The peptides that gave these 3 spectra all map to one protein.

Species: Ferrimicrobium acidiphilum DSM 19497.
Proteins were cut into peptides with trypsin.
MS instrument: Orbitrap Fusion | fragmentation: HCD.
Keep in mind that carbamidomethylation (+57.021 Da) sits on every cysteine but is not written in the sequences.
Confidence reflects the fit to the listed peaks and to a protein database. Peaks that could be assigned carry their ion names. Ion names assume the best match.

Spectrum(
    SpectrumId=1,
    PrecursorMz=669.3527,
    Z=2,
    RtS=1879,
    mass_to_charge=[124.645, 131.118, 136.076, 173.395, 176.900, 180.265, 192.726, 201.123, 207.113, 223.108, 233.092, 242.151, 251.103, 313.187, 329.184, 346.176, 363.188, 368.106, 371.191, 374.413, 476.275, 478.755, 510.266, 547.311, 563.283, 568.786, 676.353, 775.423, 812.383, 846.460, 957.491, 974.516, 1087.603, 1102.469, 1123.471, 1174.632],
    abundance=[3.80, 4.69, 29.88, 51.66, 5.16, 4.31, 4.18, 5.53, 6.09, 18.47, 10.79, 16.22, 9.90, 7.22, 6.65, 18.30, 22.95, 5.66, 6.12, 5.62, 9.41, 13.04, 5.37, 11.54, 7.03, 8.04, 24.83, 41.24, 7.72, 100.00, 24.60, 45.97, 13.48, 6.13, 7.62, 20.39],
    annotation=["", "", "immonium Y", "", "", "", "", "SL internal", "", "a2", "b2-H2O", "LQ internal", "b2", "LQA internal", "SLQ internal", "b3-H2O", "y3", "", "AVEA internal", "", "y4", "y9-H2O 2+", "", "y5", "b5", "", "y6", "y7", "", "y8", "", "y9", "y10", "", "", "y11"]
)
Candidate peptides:
* YSLQAVEAISEK: 0.99

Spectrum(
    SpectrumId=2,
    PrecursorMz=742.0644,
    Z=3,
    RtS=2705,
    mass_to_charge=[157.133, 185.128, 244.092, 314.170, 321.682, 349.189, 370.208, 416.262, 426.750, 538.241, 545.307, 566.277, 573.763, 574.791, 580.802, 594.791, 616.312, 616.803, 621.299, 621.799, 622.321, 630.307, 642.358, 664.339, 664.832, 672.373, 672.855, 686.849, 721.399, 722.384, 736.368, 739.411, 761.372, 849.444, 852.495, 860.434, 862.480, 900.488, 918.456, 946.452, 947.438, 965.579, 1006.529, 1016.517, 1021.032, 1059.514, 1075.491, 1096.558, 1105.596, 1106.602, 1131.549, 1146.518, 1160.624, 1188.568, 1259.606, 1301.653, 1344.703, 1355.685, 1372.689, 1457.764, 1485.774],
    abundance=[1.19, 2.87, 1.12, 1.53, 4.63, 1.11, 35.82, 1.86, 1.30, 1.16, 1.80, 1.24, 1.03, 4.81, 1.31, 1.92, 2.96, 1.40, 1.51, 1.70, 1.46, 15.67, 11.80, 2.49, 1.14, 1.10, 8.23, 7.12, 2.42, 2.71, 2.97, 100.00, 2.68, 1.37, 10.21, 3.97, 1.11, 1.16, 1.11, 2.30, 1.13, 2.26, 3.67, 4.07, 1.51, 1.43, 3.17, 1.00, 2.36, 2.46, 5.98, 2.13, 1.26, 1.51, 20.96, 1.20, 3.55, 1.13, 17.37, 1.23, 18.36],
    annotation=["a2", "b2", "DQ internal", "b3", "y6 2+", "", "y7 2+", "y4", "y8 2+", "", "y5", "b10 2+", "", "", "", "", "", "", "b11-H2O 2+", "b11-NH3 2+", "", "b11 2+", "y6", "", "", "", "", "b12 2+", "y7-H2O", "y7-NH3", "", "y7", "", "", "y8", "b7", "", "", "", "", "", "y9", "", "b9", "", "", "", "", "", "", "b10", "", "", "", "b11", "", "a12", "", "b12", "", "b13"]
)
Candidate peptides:
* LAEFYHVGVDQLLPPELAGR: 0.99

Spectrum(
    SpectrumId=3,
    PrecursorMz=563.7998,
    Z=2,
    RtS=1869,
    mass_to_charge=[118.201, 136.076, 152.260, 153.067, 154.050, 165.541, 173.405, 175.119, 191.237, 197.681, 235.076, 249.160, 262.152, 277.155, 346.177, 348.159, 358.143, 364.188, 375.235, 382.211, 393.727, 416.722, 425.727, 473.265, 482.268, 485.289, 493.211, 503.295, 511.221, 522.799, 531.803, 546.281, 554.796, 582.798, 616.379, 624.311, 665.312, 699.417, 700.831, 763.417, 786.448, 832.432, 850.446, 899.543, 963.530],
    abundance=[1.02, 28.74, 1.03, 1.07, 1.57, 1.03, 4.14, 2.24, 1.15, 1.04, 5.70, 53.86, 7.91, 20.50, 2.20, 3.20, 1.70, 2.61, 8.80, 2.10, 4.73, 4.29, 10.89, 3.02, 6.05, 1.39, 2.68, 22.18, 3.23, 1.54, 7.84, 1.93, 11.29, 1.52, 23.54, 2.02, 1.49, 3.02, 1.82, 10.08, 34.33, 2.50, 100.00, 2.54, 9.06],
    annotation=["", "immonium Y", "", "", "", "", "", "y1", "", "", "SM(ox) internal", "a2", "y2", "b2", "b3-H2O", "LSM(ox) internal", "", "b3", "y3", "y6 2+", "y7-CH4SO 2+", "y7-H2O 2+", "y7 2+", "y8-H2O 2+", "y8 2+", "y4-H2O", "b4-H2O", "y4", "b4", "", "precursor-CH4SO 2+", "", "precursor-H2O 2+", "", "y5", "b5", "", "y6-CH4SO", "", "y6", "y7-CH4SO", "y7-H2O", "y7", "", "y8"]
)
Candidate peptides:
* YLSM(ox)IQISR: 0.99

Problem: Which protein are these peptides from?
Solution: Helix-turn-helix domain protein (FEAC_22890, A0A0D8FUR1).

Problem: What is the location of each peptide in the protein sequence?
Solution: YSLQAVEAISEK (25-36), LAEFYHVGVDQLLPPELAGR (61-80), YLSMIQISR (146-154).

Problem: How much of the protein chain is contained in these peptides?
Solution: Residue count: 41 covered of 196 total (21%).